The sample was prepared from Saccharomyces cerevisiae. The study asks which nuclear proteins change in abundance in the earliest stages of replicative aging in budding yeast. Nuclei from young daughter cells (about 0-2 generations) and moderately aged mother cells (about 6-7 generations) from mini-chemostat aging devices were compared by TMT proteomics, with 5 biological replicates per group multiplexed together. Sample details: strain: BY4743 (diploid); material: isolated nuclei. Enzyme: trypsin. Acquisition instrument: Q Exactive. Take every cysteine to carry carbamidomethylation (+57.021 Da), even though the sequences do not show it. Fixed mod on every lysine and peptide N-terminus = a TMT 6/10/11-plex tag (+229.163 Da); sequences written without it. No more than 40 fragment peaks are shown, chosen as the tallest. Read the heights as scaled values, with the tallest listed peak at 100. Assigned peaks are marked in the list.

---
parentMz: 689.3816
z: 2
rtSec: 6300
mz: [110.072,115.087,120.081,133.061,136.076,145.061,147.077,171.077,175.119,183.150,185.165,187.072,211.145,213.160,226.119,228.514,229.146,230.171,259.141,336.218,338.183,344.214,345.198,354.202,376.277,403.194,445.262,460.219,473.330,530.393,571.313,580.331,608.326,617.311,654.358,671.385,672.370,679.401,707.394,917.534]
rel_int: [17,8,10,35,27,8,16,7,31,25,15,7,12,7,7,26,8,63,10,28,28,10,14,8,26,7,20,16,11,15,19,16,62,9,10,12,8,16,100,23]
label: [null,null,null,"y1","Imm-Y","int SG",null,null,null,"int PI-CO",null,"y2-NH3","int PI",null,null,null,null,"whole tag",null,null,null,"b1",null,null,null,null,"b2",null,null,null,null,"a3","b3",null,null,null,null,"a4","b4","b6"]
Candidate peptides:
1. NTYVPILSGAN | confident
PTMs: only the fixed ones
Calculated monoisotopic mass: 1376.7503 Da
Mass error: -1.2 ppm
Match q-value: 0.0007
Source protein: Threonine dehydratase, mitochondrial (ILV1, P00927)
Location: 362-372
Peptide ends: one end was not made by the enzyme